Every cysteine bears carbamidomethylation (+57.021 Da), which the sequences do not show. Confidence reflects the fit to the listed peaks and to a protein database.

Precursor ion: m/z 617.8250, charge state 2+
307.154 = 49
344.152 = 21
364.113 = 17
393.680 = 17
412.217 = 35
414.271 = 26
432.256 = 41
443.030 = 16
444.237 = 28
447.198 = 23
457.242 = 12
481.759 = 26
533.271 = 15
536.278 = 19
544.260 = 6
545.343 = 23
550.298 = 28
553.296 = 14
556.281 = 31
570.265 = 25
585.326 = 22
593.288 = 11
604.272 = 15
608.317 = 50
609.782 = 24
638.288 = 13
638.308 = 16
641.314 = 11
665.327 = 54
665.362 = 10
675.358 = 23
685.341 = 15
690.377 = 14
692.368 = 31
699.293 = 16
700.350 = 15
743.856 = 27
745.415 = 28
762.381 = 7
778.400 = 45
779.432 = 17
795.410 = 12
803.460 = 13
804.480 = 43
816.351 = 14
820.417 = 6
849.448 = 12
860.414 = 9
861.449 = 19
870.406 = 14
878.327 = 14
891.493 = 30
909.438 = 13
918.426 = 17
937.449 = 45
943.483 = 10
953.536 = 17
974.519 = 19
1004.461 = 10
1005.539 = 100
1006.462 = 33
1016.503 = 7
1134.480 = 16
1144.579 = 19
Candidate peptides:
1. TQNLLDFQQK [secure, 99%]
Elemental formula: C54H87N15O18
Calculated mass: 1233.6354 Da
Error: +0.1 ppm
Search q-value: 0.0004
Precursor neutral mass: 1233.635 Da
Order not fixed by the main ion series: T1-Q2, F7-K10
Peaks accounted for: 550.298 [y4]; 665.327 [y5]; 778.400 [y6]; 891.493 [y7]; 1005.539 [y8]; 344.152 [b3]; 457.242 [b4]; 685.341 [b6]; 533.271 [y4-NH3]; 553.296 [b5-NH3]

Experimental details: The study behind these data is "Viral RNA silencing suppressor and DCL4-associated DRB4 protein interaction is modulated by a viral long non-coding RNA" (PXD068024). This one is from Nicotiana benthamiana. Experimental condition: material: leaf; treatment: TurboID-EYFP-p14 (bait); extract: streptavidin enrichment of biotinylated proteins; dose: 200 µM biotin; time: 40 h post-infiltration plus 6 h biotin; method: timsTOF Pro 2, DDA. The digestion used trypsin.